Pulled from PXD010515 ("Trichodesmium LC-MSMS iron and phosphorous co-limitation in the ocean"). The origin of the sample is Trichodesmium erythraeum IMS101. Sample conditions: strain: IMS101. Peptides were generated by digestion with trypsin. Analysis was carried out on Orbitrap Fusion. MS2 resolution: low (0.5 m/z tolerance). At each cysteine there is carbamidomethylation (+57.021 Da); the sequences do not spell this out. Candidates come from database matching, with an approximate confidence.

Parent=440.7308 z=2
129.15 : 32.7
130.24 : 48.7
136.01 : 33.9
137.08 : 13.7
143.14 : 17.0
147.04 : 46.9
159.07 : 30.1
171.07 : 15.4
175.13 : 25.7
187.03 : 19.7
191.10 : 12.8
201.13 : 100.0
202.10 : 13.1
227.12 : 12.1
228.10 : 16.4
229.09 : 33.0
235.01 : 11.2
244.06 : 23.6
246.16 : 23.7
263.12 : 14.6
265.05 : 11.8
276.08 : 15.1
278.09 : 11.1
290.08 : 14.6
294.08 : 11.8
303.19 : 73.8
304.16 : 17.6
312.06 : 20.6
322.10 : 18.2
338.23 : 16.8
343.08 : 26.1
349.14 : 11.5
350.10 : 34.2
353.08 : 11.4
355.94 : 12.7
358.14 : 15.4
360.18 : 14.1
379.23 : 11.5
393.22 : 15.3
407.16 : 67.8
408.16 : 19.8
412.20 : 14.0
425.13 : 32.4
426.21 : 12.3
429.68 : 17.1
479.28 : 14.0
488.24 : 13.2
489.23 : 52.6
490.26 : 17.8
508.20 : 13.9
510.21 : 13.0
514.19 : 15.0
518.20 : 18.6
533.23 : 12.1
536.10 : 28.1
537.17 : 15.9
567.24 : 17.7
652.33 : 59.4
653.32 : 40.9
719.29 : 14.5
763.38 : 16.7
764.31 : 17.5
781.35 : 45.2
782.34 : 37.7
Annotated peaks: 201.13 is a2; 303.19 is y3; 652.33 is y5; 489.23 is y4; 147.04 is y1; 781.35 is y6; 136.01 is Y immonium; 229.09 is b2; 129.15 is y1-H2O; 159.07 is W immonium; 246.16 is y2; 490.26 is y4 13C; 764.31 is y6-NH3; 763.38 is y6-H2O; 228.10 is y2-H2O
First choice: VEYWGVK, 99%
Modifications: none
Matched intensity: 39%
Bonds covered: 6 of 6
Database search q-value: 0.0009
Protein match: Protein tyrosine phosphatase (Tery_3848, Q10XY4)
Location: 112-118
Species: Trichodesmium erythraeum
Neutral mass: 879.447 Da
Stretches of unproven order: none